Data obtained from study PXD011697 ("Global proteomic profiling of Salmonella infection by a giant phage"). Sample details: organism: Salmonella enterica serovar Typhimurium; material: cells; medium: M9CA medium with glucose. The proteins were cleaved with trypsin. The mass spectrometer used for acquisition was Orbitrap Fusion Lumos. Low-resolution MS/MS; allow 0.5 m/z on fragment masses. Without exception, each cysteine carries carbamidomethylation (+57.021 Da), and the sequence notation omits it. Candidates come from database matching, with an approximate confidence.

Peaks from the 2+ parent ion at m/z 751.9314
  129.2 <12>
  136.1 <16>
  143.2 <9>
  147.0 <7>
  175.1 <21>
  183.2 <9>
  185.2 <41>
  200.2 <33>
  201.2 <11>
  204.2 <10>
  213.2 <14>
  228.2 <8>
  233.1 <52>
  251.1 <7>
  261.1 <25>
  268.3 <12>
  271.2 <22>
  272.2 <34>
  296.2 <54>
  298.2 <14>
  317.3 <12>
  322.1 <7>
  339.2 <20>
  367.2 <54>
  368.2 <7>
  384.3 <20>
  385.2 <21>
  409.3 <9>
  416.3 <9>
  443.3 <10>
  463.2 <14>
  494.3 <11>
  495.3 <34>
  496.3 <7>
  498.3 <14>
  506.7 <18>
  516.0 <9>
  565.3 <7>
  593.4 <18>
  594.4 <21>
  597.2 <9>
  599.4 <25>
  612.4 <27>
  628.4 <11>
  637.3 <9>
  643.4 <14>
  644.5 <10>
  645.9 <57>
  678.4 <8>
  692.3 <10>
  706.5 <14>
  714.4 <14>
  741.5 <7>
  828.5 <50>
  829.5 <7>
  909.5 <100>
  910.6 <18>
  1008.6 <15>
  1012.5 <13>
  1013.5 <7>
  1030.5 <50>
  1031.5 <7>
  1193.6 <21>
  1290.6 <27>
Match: (-17.03)-QLAAQVPAEPVVLGK [very strong, 99%]
Molecular formula: C69H115N17O20
Monoisotopic mass: 1501.8504 Da
Precursor mass error: -1.5 ppm
Bonds covered: 10 of 14
Labelled peaks: 147.0 (y1 +K); 204.2 (y2 +G); 317.3 (y3 +L); 416.3 (y4 +V); 612.4 (y6 +PV); 741.5 (y7 +E); 909.5 (y9 +PA); 1008.6 (y10 +V); 296.2 (b3 +(-17.03)-QLA); 367.2 (b4 +A); 495.3 (b5 +Q); 594.4 (b6 +V); 129.2 (y1-H2O); 498.3 (y5-NH3); 268.3 (a3); 339.2 (a4); 368.2 (b4 13C); 496.3 (b5 13C); 910.6 (y9 13C)